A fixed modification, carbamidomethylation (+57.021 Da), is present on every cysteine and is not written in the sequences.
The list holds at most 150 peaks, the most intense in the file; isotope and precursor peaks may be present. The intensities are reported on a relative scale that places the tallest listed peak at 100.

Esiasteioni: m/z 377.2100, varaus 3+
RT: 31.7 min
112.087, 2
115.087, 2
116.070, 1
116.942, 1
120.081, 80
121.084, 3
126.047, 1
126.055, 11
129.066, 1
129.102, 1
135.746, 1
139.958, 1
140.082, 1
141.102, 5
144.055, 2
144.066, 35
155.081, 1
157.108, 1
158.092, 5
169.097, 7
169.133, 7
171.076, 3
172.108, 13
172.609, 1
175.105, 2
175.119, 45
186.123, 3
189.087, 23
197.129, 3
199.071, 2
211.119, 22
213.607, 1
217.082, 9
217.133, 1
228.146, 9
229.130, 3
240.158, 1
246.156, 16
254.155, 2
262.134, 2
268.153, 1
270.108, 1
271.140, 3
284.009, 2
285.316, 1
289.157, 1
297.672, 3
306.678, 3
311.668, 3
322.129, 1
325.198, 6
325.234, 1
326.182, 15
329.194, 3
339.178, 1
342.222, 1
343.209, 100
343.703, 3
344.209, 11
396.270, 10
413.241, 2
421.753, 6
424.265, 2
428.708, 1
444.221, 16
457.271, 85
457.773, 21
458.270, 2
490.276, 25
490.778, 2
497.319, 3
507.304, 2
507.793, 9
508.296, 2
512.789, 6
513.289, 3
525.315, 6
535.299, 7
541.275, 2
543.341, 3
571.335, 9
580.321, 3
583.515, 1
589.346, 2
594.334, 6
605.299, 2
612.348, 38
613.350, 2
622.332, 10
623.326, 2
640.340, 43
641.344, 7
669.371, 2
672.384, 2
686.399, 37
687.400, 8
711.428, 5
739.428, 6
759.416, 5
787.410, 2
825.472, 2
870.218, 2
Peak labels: 175.119 is y1+ +R; 246.156 is y2+ +A; 343.209 is y3+ +P; 172.108 is y3++; 490.276 is y4+ +F; 589.346 is y5+ +V; 686.399 is y6+ +P; 343.703 is y6++; 421.753 is y7++ +R; 457.271 is y8++ +A; 507.793 is y9++ +T; 217.082 is b2+ +N(deam)T; 444.221 is b4+ +AR; 541.275 is b5+ +P; 271.140 is b5++; 640.340 is b6+ +V; 787.410 is b7+ +F; 157.108 is y1-H2O+; 158.092 is y1-NH3+; 228.146 is y2-H2O+; 229.130 is y2-NH3+; 325.198 is y3-H2O+; 326.182 is y3-NH3+; 669.371 is y6-NH3+; 825.472 is y7-NH3+; 413.241 is y7-NH3++; 199.071 is b2-H2O+; 270.108 is b3-H2O+; 213.607 is b4-H2O++; 262.134 is b5-H2O++; 622.332 is b6-H2O+; 311.668 is b6-H2O++; 189.087 is a2+; 612.348 is a6+; 759.416 is a7+; 141.102 is int. PA-CO; 169.097 is int. PA; 169.133 is int. PV-CO; 197.129 is int. PV; 329.194 is int. TAR; 424.265 is int. ARPV; 112.087 is imm(R-NH3); 120.081 is imm(F); 121.084 is imm(F) iso1; 172.609 is y3++ iso1; 344.209 is y3+ iso1; 457.773 is y8++ iso1; 508.296 is y9++ iso1; 613.350 is a6+ iso1; 641.344 is b6+ iso1; 687.400 is y6+ iso1
Peptide: N(deam)TARPVFPAR (confidence 99%)
Modified residues: deamidation on N1
Elemental formula: C50H80N16O14
Explained intensity: 79%
Protein match: Protein FAM221B (FAM221B, A6H8Z2)
Location: 201-210
Protein's organism: Homo sapiens
Precursor neutral mass: 1128.608 Da
Order taken from the database: none

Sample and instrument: Source species: Homo sapiens. Fragmentation by HCD.